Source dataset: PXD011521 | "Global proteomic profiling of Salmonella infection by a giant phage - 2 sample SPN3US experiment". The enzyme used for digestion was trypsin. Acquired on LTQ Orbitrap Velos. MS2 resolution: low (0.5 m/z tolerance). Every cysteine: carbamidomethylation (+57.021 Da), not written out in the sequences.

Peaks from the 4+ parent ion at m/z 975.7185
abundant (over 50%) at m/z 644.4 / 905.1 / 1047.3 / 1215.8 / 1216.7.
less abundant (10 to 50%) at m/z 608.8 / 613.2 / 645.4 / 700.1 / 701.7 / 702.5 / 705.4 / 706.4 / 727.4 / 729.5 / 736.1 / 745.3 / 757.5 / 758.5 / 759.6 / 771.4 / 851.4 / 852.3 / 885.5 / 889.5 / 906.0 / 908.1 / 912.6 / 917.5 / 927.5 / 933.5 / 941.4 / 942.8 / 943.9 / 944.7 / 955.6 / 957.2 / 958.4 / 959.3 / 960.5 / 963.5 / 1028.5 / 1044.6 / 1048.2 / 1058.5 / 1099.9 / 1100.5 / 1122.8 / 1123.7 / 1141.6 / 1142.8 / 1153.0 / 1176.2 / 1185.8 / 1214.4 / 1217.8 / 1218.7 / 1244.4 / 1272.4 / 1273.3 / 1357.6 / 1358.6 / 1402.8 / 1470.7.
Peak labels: b(5) (613.2), y(6) (644.4), y(6) isotope (645.4), b(6) (700.1), y(7) (757.5), y(8) (885.5), y(16)++ (908.1), y(17)++ or b(17)++ (943.9), b(10) (1100.5), y(20)++ (1122.8), b(22)-H2O++ (1176.2), y(21)++ (1215.8), y(11) (1216.7), y(11) isotope (1217.8), b(12) (1244.4), y(22)++ (1272.4), b(13) (1357.6), b(13) isotope (1358.6), y(12) (1402.8), b(14) (1470.7)
Best candidate: ATNYYSPSSEGSILWNDEAIGIEWPFSQLPELSAK (confidence 90%)
Mods: none; Formula: C178H259N41O58; Share of listed intensity explained: 42%; Cleavages seen: 13 of 34; Measured neutral mass: 3898.845 Da